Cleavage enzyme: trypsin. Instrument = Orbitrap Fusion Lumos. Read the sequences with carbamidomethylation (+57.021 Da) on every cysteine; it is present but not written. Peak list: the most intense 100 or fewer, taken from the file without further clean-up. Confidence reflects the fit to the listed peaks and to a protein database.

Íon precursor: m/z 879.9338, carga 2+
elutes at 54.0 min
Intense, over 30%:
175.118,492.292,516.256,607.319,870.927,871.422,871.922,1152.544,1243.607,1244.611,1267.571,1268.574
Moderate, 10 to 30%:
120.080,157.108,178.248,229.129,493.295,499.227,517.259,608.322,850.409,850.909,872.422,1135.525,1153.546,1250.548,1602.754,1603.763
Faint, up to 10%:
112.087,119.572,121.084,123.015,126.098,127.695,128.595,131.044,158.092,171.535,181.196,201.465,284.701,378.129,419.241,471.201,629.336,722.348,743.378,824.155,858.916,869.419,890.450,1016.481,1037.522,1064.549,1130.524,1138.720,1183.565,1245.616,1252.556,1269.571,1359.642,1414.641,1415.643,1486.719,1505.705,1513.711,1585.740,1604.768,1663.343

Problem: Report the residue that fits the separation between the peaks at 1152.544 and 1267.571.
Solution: Subtraction gives 115.027, which matches the residue mass of aspartate (D) (115.027).

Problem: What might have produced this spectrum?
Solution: RPFDLNFFDDFVAR (99%)

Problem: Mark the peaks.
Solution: 175.118 (y1), 492.292 (y4), 607.319 (y5), 722.348 (y6), 869.419 (y7), 1016.481 (y8), 1130.524 (y9), 1243.607 (y10), 1505.705 (y12), 1602.754 (y13), 516.256 (b4), 629.336 (b5), 743.378 (b6), 890.450 (b7), 1037.522 (b8), 1152.544 (b9), 1267.571 (b10), 1414.641 (b11), 1513.711 (b12), 157.108 (y1-H2O), 158.092 (y1-NH3), 229.129 (y2-NH3), 1585.740 (y13-NH3), 499.227 (b4-NH3), 1135.525 (b9-NH3), 1250.548 (b10-NH3), 870.927 (p-H2O^2), 871.422 (p-NH3^2), 378.129 (internal-FDD), 112.087 (imm. R-NH3), 120.080 (imm. F), 121.084 (imm. F M+1), 493.295 (y4 M+1), 517.259 (b4 M+1), 608.322 (y5 M+1), 871.922 (p-NH3^2 M+1), 872.422 (p-NH3^2 M+2), 1153.546 (b9 M+1), 1244.611 (y10 M+1), 1245.616 (y10 M+2), 1268.574 (b10 M+1), 1269.571 (b10 M+2), 1415.643 (b11 M+1), 1603.763 (y13 M+1), 1604.768 (y13 M+2)

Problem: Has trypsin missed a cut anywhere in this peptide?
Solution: None present.

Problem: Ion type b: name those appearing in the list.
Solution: b4, b5, b6, b7, b8, b9, b10, b11 and b12.

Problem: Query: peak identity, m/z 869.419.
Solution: The signal at m/z 869.419 is annotated y7: the last 7 residues (FDDFVAR), charge 1+.

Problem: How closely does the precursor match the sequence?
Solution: The error is +0.3 ppm, given a calculated m/z of 879.9336.